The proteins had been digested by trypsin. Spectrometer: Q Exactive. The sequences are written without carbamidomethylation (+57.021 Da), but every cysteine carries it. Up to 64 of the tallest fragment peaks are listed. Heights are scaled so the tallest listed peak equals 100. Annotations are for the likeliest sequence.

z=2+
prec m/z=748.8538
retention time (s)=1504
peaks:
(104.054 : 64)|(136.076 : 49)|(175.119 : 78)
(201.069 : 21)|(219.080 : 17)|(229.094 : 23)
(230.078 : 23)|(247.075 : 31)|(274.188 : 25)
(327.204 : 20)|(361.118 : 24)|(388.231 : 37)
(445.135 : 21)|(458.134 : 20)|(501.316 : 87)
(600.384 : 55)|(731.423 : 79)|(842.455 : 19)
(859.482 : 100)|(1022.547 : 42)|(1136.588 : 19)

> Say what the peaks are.
y1 175.119
y2 274.188
y3 388.231
y4 501.316
y5 600.384
y6 731.423
y7 859.482
y8 1022.547
y9 1136.588
b2 247.075
b3 361.118
y7-NH3 842.455
b4-NH3 458.134
a2 219.080
int(NN) 229.094
int(DN) 230.078
int(VLN) 327.204
immonium M 104.054
immonium Y 136.076

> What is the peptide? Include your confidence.
MDNNYQMVLNVR, confident